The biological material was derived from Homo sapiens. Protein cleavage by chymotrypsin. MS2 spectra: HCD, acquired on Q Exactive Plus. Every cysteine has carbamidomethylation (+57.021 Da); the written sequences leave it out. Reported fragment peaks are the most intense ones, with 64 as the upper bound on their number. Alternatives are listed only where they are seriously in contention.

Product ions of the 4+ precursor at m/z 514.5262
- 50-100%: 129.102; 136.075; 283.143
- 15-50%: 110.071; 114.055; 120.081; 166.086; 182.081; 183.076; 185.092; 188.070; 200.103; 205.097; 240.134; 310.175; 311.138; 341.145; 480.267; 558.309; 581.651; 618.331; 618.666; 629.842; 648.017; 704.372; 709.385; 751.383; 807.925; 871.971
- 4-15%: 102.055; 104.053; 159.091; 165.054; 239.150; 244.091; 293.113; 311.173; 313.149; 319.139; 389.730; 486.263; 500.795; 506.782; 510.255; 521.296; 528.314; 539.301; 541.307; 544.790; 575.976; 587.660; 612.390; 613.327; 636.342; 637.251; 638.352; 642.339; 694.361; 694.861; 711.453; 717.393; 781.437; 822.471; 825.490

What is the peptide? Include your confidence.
{"[Acetyl]-AAQKINEGLEHLAKAEKY": "secure, 99%"}

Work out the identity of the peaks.
* 182.081 = y1+
* 310.175 = y2+
* 510.255 = y4+
* 638.352 = y5+
* 709.385 = y6+
* 822.471 = y7+
* 480.267 = y8++
* 544.790 = y9++
* 629.842 = y11++
* 694.361 = y12++
* 751.383 = y13++
* 807.925 = y14++
* 871.971 = y15++
* 581.651 = y15+++
* 648.017 = y17+++
* 486.263 = y17++++
* 114.055 = b1+
* 185.092 = b2+
* 313.149 = b3+
* 102.055 = E immonium
* 110.071 = H immonium
* 136.075 = Y immonium
* 694.861 = y12++ isotope